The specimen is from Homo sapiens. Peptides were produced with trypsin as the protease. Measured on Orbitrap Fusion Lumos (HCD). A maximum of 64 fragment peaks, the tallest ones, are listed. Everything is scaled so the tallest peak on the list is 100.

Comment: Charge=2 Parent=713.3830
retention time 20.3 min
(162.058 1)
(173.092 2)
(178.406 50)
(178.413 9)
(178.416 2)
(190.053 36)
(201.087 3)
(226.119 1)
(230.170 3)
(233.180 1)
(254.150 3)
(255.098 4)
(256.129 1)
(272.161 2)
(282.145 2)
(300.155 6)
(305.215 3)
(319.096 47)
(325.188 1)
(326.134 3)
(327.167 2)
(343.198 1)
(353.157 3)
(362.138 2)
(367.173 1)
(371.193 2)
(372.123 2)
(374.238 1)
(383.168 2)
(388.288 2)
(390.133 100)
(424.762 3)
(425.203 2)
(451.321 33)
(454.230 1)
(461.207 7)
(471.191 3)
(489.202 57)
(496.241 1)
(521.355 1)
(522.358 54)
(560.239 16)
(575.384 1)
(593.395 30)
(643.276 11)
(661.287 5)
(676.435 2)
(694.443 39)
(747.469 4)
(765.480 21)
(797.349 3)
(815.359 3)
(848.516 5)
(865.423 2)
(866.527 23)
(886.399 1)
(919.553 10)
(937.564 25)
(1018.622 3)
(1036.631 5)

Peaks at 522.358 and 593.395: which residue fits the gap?
The peaks are 71.037 apart, matching alanine (A) with residue mass 71.037.

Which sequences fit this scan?
(ac)-M(ox)EAVATATAAK(tmtpro)
Assignment confidence: near certain, 99%
Competing matches: none

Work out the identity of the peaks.
390.133 -> b3 | 489.202 -> b4 | 522.358 -> y2 | 319.096 -> b2 | 694.443 -> y4 | 190.053 -> b1 | 451.321 -> y1 | 593.395 -> y3 | 937.564 -> y7 | 866.527 -> y6 | 765.480 -> y5 | 560.239 -> b5 | 643.276 -> b6-H2O | 919.553 -> y7-H2O | 461.207 -> a4 | 300.155 -> internal EAV | 661.287 -> b6 | 848.516 -> y6-H2O | 1036.631 -> y8 | 747.469 -> y5-H2O | 255.098 -> b2-CH4SO | 326.134 -> b3-CH4SO | 1018.622 -> y8-H2O | 201.087 -> internal EA | 424.762 -> y6-H2O++ | 471.191 -> b4-H2O | 254.150 -> internal VAT-H2O | 305.215 -> tag ion | 815.359 -> b8-H2O | 372.123 -> b3-H2O | 282.145 -> internal EAV-H2O | 362.138 -> a3 | 272.161 -> internal VAT | 425.203 -> b4-CH4SO | 173.092 -> internal AT | 371.193 -> internal EAVA | 676.435 -> y4-H2O | 162.058 -> a1 | 343.198 -> internal AVAT | 886.399 -> b9-H2O | 575.384 -> y3-H2O | 374.238 -> y5-H2O++ | 496.241 -> b5-CH4SO